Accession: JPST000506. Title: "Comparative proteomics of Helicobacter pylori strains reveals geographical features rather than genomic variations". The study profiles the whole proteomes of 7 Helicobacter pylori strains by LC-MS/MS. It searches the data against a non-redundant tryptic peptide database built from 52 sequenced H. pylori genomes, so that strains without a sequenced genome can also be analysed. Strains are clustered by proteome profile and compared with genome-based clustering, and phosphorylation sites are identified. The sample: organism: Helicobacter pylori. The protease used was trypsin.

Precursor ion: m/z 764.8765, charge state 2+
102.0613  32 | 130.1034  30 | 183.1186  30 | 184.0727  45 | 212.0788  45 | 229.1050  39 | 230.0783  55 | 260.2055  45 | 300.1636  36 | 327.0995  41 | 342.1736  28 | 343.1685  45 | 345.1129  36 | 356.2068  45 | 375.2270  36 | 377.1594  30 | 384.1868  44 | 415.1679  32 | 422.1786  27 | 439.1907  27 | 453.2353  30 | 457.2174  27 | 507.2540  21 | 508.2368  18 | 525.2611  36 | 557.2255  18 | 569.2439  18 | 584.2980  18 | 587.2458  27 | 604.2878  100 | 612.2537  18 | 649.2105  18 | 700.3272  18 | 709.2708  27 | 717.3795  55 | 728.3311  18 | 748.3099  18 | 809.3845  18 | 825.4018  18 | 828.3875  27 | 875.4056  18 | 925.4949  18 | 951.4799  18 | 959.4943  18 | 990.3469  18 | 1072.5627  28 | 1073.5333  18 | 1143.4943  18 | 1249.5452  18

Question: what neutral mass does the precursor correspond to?
1527.738 Da. Working: subtract the proton mass 1.00728 from the m/z, then multiply by 2.

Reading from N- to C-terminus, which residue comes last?
That is lysine (K).

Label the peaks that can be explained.
260.2055 y2
375.2270 y3
604.2878 y5
717.3795 y6
959.4943 y8
1072.5627 y9
343.1685 b3
457.2174 b4
925.4949 b8
587.2458 y5-NH3
700.3272 y6-NH3
828.3875 y7-NH3
439.1907 b4-H2O
345.1129 internal DND

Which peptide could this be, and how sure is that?
#1 LDNNLNQLDNDLK, probability 99%

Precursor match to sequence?
The expected m/z is 764.8837, making the error -9.4 ppm.

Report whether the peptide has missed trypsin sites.
None.

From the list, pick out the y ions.
y2, y3, y5, y6, y8 and y9.